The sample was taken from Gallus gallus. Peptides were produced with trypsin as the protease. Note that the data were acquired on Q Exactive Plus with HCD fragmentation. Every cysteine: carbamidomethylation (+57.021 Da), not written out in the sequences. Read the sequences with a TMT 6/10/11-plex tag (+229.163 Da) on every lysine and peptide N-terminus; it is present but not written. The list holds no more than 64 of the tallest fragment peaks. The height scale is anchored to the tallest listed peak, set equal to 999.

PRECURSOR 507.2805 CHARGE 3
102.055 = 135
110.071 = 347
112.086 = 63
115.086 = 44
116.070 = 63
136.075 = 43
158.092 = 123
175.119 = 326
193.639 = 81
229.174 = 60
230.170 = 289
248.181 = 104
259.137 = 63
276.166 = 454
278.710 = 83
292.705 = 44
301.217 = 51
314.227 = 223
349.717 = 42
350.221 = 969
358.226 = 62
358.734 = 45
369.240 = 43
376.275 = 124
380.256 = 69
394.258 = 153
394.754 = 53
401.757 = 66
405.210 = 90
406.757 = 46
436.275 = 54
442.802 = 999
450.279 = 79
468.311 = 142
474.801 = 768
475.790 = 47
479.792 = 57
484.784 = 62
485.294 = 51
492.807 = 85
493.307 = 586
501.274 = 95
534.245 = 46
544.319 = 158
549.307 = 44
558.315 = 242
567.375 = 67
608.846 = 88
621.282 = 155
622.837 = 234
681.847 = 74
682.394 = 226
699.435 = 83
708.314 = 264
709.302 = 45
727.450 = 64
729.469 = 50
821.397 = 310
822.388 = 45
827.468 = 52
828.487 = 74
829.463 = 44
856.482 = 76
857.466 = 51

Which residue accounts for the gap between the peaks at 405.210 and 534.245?
The separation is 129.035, consistent with glutamate (E) at residue mass 129.043.

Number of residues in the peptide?
The peptide is 11 residues long.

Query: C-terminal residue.
Arginine, i.e. R.

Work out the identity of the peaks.
y1 +R 175.12
y2 +T 276.17
y3 +E 405.21
y4 +E 534.25
y5 +S 621.28
y6 +S 708.31
y7 +L 821.40
b1++ +R 193.64
b3++ +VV 292.71
b4 +D 699.44
b4++ 350.22
b6++ +LS 450.28
b8++ +SE 558.32
b9++ +E 622.84
y1-NH3 158.09
y2-NH3 259.14
b2-NH3 468.31
b3-NH3 567.38
b8-H2O++ 549.31
precursor-H2O+++ 501.27
imm(E) 102.06
imm(R-NH3) 112.09
tag ion 230.17

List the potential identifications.
1. RVVDLSSEETR (prob. 99%)

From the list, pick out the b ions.
b1, b3, b4, b6, b8 and b9.